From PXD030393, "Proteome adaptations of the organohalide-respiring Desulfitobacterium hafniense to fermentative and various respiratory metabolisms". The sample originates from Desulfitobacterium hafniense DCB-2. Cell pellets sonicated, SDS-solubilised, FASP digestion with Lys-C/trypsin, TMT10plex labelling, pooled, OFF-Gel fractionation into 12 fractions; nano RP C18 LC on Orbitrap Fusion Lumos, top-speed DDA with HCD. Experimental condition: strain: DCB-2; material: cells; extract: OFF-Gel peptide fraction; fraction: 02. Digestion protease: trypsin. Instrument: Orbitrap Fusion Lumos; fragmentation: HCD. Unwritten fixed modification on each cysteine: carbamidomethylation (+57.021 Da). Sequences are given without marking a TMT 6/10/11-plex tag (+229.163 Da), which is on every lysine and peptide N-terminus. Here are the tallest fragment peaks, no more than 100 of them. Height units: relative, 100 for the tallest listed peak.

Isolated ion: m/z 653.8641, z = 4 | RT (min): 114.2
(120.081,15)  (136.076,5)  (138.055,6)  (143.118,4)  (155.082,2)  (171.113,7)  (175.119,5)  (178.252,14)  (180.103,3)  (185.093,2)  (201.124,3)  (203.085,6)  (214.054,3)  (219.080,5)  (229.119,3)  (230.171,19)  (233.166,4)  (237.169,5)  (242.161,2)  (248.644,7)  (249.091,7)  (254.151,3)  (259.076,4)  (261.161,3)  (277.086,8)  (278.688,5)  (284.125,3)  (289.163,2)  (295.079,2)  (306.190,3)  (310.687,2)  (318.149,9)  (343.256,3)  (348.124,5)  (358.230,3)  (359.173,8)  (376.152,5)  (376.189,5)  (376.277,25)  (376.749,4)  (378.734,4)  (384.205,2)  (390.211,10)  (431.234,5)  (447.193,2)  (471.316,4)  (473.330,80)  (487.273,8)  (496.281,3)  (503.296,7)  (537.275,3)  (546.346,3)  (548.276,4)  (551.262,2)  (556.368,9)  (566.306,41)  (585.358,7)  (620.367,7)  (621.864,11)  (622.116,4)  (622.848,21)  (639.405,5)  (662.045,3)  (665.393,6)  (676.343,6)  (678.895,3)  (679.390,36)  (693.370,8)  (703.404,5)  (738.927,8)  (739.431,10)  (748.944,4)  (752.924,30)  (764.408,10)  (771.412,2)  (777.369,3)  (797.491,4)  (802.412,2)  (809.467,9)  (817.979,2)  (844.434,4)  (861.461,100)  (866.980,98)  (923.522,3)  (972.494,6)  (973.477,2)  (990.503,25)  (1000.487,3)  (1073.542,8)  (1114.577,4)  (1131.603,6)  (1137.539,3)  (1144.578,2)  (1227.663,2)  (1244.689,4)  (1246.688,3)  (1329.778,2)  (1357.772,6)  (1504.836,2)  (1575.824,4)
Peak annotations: 376.277 y1 +K, 473.330 y2 +P, 237.169 y2²⁺, 620.367 y3 +M[+15.9949], 310.687 y3²⁺, 384.205 y4²⁺ +M[+15.9949], 358.230 b1 +Q, 487.273 b2 +E, 378.734 b4²⁺ +LR, 1131.603 b7 +PYD, 566.306 b7²⁺, 1244.689 b8 +I, 622.848 b8²⁺, 1357.772 b9 +I, 679.390 b9²⁺, 1504.836 b10 +F, 752.924 b10²⁺, 809.467 b11²⁺ +L, 866.980 b12²⁺ +D, 923.522 b13²⁺ +I, 556.368 y3-CH4SO, 278.688 y3-CH4SO²⁺, 703.404 y4-CH4SO, 739.431 b4-NH3, 1114.577 b7-NH3, 1227.663 b8-NH3, 1329.778 a9, 201.124 DI-CO internal, 229.119 DI internal, 233.166 IF-CO internal, 261.161 IF internal, 295.079 M[+15.9949]M[+15.9949] internal, 376.152 PYD internal, 376.189 FLD internal, 120.081 imm. F, 136.076 imm. Y, 230.171 intact tag
Peptide: QELRPYDIIFLDIM[+15.9949]M[+15.9949]PK [0.99]
Share of listed intensity explained: 54%; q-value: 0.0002; Protein: Stage 0 sporulation protein A homolog (Dhaf_4540, B8FWP3); Organism: Desulfitobacterium hafniense; Precursor neutral mass: 2611.427 Da